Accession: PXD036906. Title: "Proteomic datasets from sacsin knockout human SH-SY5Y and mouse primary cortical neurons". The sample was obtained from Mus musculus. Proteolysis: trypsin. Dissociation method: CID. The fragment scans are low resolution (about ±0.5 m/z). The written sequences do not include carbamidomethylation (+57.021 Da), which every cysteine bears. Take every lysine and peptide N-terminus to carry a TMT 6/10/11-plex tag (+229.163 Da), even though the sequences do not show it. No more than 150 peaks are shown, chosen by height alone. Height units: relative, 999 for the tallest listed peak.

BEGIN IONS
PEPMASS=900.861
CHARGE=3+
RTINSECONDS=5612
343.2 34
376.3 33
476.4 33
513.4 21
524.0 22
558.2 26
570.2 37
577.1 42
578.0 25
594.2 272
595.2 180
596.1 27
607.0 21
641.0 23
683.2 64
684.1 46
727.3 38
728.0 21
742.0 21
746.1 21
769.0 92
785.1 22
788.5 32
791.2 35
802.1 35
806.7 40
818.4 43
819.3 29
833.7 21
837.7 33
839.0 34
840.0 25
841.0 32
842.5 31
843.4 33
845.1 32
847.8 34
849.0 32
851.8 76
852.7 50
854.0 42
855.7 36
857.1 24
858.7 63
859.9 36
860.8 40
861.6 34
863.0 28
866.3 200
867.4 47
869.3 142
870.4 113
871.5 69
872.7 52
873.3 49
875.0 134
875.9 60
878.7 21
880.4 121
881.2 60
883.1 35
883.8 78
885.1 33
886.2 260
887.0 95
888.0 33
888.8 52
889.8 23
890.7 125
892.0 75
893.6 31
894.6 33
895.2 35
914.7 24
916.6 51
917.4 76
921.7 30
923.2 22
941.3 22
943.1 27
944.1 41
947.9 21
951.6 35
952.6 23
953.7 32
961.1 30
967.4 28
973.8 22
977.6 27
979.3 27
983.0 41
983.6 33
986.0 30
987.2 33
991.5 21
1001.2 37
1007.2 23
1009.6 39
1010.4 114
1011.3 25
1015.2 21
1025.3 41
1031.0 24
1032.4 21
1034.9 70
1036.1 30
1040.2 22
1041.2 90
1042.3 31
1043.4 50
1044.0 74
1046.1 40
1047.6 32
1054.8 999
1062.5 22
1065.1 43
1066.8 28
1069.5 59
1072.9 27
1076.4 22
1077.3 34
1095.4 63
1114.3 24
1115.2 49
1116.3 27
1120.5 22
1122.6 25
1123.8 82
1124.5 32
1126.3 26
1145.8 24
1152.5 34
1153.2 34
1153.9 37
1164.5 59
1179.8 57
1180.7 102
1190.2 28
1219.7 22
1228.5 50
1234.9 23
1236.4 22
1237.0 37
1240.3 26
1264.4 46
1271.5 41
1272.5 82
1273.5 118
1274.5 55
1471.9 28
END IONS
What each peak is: 343.2 -> b1; 513.4 -> b3; 594.2 -> y5; 869.3 -> b6; 951.6 -> y6; 952.6 -> y6 iso1
Candidate sequences: {"ILGGLWPTYSGVLYKPPPQR": 0.90}
Modified residues: only the fixed ones; Theoretical neutral mass: 2699.5569 Da; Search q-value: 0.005; Protein's organism: Mus musculus; Observed mass: 2699.561 Da; Order not fixed by the main ion series: L2-G3, G4-W6, P7-Y14, P16-R20